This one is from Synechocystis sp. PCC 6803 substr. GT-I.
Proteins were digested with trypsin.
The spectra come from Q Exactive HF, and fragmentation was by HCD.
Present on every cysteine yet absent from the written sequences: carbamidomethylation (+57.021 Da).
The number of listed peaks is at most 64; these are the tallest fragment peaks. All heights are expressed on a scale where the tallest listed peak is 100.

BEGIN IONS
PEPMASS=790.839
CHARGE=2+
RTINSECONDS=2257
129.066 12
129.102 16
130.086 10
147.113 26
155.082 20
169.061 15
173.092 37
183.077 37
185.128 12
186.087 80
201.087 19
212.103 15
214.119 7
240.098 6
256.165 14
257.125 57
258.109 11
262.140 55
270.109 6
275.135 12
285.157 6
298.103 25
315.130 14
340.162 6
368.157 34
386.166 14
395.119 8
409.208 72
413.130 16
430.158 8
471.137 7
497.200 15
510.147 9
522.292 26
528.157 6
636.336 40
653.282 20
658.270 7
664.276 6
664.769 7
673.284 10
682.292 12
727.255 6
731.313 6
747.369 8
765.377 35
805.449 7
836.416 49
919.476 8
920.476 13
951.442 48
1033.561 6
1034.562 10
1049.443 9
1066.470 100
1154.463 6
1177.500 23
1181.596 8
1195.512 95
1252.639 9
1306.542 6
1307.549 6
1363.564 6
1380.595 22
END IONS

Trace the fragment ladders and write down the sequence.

Precursor: m/z 790.839; charge: 2+; neutral mass: 1579.663 Da.

The y series is read from the C-terminus and starts from water plus a proton (19.018):
y1 147.113: +128.095 = K
y2 262.140: +115.027 = D
y3 409.208: +147.068 = F
y4 522.292: +113.084 = L/I
y5 636.336: +114.044 = N
y6 765.377: +129.041 = E
y7 836.416: +71.039 = A
y8 951.442: +115.026 = D
y9 1066.470: +115.028 = D
y10 1195.512: +129.042 = E
y12 1380.595: +185.083 = a gap that fits A + N, or G + Q (order open)
Last y -> MH+ (whole peptide): 200.08 = a gap that fits A + E (order open)

Reading the b ions from the N-terminus, with a proton (1.007) as the start:
b2 201.087: +200.080 = a gap that fits A + E (order open)
b3 258.109: +57.022 = G
b4 386.166: +128.057 = Q

Result: <200.080>GQEDDAENLFDK, incomplete where a mass is shown. L stands for leucine or isoleucine, which have the same mass.

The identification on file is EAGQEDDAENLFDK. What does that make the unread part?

200.080 Da is EA, whose residues add up to 200.080.
The peptide's calculated mass is 1579.664 Da.

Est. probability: 0.99
Explained peaks:
mz,ion
147.11,y1
262.14,y2
409.21,y3
522.29,y4
636.34,y5
765.38,y6
836.42,y7
951.44,y8
1066.47,y9
1195.51,y10
1380.60,y12
201.09,b2
258.11,b3
386.17,b4
129.10,y1-H2O
130.09,y1-NH3
747.37,y6-H2O
1049.44,y9-NH3
1177.50,y10-H2O
1306.54,y11-NH3
653.28,y11-H2O^2
1363.56,y12-NH3
682.29,y12-NH3^2
183.08,b2-H2O
240.10,b3-H2O
368.16,b4-H2O
497.20,b5-H2O
727.26,b7-H2O
1154.46,b11-H2O
173.09,a2
129.07,internal-AG
186.09,internal-GQ
257.13,internal-AGQ
315.13,internal-GQE
430.16,internal-GQED
1307.55,y11-NH3 iso1